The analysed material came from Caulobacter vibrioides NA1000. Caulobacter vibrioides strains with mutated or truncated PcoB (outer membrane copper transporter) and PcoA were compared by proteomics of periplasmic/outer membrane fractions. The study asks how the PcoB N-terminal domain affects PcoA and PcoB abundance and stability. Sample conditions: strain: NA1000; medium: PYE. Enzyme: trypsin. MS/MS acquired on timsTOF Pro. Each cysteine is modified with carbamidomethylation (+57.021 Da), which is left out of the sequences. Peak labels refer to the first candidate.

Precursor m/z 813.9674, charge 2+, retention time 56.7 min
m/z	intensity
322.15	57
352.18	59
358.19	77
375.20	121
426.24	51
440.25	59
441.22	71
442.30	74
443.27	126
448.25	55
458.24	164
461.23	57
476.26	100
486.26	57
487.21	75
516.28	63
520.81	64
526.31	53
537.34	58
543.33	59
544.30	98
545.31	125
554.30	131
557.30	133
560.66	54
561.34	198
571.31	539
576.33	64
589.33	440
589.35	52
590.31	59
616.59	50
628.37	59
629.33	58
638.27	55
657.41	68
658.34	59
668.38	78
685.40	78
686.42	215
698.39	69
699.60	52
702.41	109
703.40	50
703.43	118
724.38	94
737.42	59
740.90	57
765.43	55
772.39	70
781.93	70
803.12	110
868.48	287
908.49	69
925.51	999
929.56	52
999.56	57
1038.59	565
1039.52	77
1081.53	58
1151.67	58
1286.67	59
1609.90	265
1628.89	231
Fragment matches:
443.27,y5
557.30,y6 +N
658.34,y7 +T
868.48,y9 +PL
925.51,y10 +G
1038.59,y11 +L
1151.67,y12 +L
576.33,y12 2+
476.26,b4
589.33,b5 +L
702.41,b6 +L
426.24,y5-NH3
908.49,y10-NH3
698.39,y14-NH3 2+
458.24,b4-H2O
685.40,b6-NH3
448.25,a4
561.34,a5
375.20,internal-IFN
Sequences that fit:
- TIFNLLGPLTNPAGAK (0.90)
Intensity explained: 48%
Backbone bonds with an ion: 7 of 15
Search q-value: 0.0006
Organism: Caulobacter vibrioides
Precursor neutral mass: 1625.920 Da